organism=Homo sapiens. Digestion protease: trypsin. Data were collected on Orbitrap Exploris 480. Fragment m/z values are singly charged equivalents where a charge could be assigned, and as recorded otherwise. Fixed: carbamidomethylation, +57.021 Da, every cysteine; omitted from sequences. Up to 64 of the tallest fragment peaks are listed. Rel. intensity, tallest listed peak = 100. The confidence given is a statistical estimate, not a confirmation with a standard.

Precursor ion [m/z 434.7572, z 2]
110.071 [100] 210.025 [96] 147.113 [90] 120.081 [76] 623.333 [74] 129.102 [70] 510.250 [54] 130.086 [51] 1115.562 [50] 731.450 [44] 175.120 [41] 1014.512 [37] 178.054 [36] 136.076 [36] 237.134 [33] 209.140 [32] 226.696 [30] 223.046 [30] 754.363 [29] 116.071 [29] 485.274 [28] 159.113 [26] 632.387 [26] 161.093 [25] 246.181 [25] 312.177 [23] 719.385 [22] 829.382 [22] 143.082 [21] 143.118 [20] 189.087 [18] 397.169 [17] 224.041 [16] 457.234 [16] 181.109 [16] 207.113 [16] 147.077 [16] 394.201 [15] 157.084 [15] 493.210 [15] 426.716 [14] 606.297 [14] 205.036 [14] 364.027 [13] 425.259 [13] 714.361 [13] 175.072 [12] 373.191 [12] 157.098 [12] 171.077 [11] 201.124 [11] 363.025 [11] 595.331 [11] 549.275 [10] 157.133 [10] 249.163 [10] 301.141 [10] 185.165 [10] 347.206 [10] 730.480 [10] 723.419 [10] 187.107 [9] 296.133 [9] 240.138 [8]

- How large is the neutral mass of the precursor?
  867.500 Da, the result of (m/z minus 1.00728) times 2.

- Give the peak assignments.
  m/z 147.113: y1 +K
m/z 246.181: y2 +V
m/z 632.387: y5 +CLL
m/z 731.450: y6 +V
m/z 237.134: b2 +HV
m/z 397.169: b3 +C
m/z 510.250: b4 +L
m/z 623.333: b5 +L
m/z 129.102: y1-H2O
m/z 130.086: y1-NH3
m/z 209.140: a2
m/z 373.191: internal VCL
m/z 110.071: imm(H)

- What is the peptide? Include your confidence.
  HVCLLVK (very high)

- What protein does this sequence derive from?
  AP-3 complex subunit delta-1 (AP3D1, O14617), residues 1115 to 1121.

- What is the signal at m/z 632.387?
  The peak at m/z 632.387 is assigned to y5, which represents the last 5 residues (CLLVK), charge 1+.